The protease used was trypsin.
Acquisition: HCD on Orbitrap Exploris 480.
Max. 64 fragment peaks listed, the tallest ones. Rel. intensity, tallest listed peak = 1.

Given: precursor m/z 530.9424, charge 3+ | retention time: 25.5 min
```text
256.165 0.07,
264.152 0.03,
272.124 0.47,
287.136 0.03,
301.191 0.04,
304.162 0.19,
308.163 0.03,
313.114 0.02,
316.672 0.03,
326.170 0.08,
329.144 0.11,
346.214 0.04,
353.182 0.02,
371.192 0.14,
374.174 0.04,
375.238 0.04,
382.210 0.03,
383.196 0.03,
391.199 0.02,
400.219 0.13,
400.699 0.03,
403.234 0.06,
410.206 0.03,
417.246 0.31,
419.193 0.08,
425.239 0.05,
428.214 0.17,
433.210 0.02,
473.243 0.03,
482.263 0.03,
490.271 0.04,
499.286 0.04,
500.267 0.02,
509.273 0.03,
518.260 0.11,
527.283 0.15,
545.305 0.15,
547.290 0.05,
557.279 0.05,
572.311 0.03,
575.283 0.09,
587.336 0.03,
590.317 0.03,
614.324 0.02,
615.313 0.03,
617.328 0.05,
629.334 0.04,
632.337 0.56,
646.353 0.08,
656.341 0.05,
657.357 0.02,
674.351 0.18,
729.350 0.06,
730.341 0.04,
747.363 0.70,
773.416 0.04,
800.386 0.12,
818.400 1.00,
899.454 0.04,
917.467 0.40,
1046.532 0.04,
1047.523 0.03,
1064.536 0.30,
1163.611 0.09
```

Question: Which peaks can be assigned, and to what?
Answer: y2 +ER (304.16) | y3 +I (417.25) | y4 +Q (545.31) | y5 +S (632.34) | y5^2+ (316.67) | y6 +D (747.36) | y7 +A (818.40) | y8 +V (917.47) | y9 +F (1064.54) | y10 +V (1163.61) | b3 +GVD (272.12) | b4 +G (329.14) | b5 +V (428.21) | b6 +V (527.28) | b7 +F (674.35) | b8 +V (773.42) | y2-NH3 (287.14) | y3-NH3 (400.22) | y4-H2O^2+ (264.15) | y5-H2O (614.32) | y5-NH3 (615.31) | y6-H2O (729.35) | y6-NH3 (730.34) | y7-H2O (800.39) | y7-H2O^2+ (400.70) | y8-H2O (899.45) | b5-H2O (410.21) | b6-H2O (509.27) | b7-H2O (656.34) | a6 (499.29) | a7 (646.35) | GVV internal (256.17) | VVF internal (346.21) | QIE-H2O internal (353.18) | QIE internal (371.19) | GVVF internal (403.23) | FVAD internal (433.21)

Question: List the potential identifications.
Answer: GVDGVVFVADSQIER - almost certain, 99%